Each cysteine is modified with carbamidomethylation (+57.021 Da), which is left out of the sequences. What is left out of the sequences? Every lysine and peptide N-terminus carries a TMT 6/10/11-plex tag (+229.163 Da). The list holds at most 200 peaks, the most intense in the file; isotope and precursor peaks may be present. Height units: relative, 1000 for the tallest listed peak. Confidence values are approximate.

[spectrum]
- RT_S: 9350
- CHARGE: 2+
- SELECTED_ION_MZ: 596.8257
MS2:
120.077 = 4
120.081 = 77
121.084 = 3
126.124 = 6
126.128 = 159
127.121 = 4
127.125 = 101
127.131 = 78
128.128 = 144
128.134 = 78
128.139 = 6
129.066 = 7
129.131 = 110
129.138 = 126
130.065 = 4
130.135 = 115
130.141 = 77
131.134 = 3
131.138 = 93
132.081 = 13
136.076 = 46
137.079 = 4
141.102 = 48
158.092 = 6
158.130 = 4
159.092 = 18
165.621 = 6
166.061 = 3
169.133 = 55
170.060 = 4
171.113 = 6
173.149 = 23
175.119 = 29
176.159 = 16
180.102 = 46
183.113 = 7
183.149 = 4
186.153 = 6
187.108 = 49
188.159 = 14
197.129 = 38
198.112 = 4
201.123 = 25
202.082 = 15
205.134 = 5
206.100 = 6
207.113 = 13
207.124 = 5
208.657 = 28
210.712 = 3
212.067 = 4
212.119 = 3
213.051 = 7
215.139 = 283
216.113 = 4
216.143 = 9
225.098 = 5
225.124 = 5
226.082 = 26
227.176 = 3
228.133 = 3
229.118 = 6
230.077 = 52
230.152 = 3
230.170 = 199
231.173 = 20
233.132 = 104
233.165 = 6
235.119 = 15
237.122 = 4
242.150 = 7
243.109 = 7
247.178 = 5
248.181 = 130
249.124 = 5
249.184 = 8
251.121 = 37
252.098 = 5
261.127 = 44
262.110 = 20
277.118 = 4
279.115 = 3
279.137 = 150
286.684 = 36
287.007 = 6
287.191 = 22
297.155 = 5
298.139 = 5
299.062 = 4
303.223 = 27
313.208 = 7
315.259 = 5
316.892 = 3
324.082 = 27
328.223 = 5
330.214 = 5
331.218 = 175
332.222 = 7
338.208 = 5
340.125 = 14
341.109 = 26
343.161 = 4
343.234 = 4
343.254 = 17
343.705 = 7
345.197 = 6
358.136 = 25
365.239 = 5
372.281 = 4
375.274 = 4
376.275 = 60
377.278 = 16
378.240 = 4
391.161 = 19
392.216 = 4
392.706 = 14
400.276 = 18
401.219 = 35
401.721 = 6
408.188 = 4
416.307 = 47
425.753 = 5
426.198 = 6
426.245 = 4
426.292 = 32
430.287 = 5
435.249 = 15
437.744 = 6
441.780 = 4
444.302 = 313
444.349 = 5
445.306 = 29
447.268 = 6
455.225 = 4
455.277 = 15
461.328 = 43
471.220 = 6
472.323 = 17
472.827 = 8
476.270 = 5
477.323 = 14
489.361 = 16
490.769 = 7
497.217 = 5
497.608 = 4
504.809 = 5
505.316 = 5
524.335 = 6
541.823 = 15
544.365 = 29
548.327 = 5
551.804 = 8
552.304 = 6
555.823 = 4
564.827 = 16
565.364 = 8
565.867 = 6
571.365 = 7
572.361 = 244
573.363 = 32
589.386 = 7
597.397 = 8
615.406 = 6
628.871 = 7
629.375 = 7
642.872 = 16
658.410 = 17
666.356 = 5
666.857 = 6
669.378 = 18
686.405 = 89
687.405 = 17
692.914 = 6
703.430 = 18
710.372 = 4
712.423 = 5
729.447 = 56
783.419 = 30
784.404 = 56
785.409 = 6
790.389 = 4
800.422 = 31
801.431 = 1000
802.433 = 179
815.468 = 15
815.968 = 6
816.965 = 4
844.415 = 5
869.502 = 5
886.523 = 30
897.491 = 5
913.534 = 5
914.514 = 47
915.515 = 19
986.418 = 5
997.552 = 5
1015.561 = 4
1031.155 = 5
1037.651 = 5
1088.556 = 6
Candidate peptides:
  TIQNDIM[+15.9949]L | 99%
Molecular formula: C48[13C]4H90N11[15N]O17S
Mass error: -0.3 ppm
Taxon: Homo sapiens
Measured neutral mass: 1191.637 Da
Termini: one end was not made by the enzyme
Peaks accounted for: b5 at 801.431 | b2 at 444.302 | y2-CH4SO at 215.139 | b3 at 572.361 | tag ion at 230.170 | b5 iso1 at 802.433 | b1 at 331.218 | tag reporter at 126.128 | y2 at 279.137 | tag reporter at 128.128 | tag reporter at 129.138 | tag reporter at 130.135 | tag reporter at 129.131 | tag reporter at 127.125 | tag reporter at 131.138 | b4 at 686.405 | tag reporter at 127.131 | tag reporter at 128.134 | tag reporter at 130.141 | b5-NH3 at 784.404 | ND internal at 230.077 | a2 at 416.307 | b6 at 914.514 | y2-H2O at 261.127 | b3 iso1 at 573.363 | b2-H2O at 426.292 | b5-H2O at 783.419 | a6 at 886.523 | a3 at 544.365 | b2 iso1 at 445.306 | a1 at 303.223 | DI-CO internal at 201.123 | QND internal at 358.136 | tag ion iso1 at 231.173 | b6 iso1 at 915.515 | b4-NH3 at 669.378 | a4 at 658.410 | b4 iso1 at 687.405 | precursor-CH4SO^2 at 564.827 | ND-CO internal at 202.082 | y2-CH4SO iso1 at 216.143 | IQ internal at 242.150 | b1 iso1 at 332.222 | QN internal at 243.109 | tag reporter at 128.139 | b5-NH3 iso1 at 785.409 | tag reporter at 126.124 | IQND internal at 471.220 | DI internal at 229.118 | b6-NH3 at 897.491 | y3-CH4SO at 328.223 | b7-CH4SO at 997.552 | tag reporter at 127.121 | NDI internal at 343.161 | tag reporter at 131.134

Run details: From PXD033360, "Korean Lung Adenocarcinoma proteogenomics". Derived from Homo sapiens. Experimental condition: material: lung tissue; clinical group: never-smoker lung adenocarcinoma without EGFR or ALK alteration; extract: tryptic peptides, high-pH reversed-phase fraction, global proteome; fraction: 7. Enzymatic digestion was performed using trypsin. Fragmentation: HCD; instrument: Q Exactive.